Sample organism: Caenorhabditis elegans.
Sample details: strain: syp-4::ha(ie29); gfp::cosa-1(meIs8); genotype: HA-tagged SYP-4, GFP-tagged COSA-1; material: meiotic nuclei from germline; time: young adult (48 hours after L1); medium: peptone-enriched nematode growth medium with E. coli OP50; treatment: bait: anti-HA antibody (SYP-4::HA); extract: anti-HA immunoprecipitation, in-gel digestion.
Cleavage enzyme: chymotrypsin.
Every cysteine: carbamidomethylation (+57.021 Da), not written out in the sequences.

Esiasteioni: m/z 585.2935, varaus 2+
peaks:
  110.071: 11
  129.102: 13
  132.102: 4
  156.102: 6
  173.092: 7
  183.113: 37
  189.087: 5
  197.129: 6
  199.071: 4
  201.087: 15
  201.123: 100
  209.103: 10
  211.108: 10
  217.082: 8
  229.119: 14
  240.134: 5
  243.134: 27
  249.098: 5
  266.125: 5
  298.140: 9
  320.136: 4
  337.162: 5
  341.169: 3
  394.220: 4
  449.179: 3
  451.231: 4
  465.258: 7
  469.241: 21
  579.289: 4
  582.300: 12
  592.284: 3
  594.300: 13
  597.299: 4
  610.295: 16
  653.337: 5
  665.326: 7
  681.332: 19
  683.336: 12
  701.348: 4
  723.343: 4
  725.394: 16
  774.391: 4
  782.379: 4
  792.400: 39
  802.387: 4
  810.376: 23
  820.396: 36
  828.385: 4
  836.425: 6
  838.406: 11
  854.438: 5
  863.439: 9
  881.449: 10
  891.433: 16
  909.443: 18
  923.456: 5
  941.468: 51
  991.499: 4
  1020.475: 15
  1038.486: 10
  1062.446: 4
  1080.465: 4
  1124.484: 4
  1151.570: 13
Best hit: EVSEKQHAEL
Estimated confidence: 99%
Modifications: none; Calculated monoisotopic mass: 1168.5724 Da; Mass error: +0.0 ppm; Explained intensity: 64%; Protein's organism: Caenorhabditis elegans; Observed mass: 1168.572 Da; Residues the ladder does not order: E1-V2
Fragment matches: 110.071 is imm. H | 132.102 is y1+ | 173.092 is int. AE-CO | 189.087 is int. SE-CO | 199.071 is int. SE-H2O | 201.087 is int. AE | 201.123 is a2+ | 209.103 is int. HA | 211.108 is b2-H2O+ | 217.082 is int. SE | 229.119 is b2+ | 243.134 is y2-H2O+ | 266.125 is int. QH | 298.140 is b3-H2O+ | 337.162 is int. QHA | 394.220 is int. KQH | 451.231 is y4-H2O+ | 465.258 is int. KQHA | 469.241 is y4+ | 579.289 is y5-H2O+ | 597.299 is y5+ | 683.336 is b6-H2O+ | 701.348 is b6+ | 725.394 is y6+ | 820.396 is b7-H2O+ | 836.425 is y7-H2O+ | 838.406 is b7+ | 854.438 is y7+ | 881.449 is a8+ | 891.433 is b8-H2O+ | 909.443 is b8+ | 923.456 is y8-H2O+ | 941.468 is y8+ | 1020.475 is b9-H2O+ | 1038.486 is b9+